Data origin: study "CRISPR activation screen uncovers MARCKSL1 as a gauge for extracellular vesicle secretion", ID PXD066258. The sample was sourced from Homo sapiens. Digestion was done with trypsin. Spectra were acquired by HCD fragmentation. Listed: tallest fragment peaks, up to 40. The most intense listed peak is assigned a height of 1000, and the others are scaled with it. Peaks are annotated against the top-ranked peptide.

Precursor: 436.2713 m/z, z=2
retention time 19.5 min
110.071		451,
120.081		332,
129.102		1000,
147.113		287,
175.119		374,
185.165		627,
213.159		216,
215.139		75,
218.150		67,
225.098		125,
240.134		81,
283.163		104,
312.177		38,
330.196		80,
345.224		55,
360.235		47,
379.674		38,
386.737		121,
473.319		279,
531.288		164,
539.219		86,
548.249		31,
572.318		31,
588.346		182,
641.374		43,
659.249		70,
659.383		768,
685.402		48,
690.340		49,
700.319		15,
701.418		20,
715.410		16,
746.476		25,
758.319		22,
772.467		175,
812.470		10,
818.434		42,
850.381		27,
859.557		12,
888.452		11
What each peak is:
- y1 +K, 147.113
- y3 +GR, 360.235
- y4 +L, 473.319
- y5 +D, 588.346
- y6 +A, 659.383
- y6²⁺, 330.196
- y7 +L, 772.467
- y7²⁺, 386.737
- b2 +VL, 213.159
- y1-H2O, 129.102
- y6-H2O, 641.374
- a2, 185.165
Candidate peptides:
1. VLADLGRK 0.99
Modifications: none
Elemental formula: C38H70N12O11
Explained intensity: 61%
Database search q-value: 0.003
Protein match: Signal recognition particle subunit SRP54 (SRP54, P61011)
Position in protein: 2-9
Protein's organism: Homo sapiens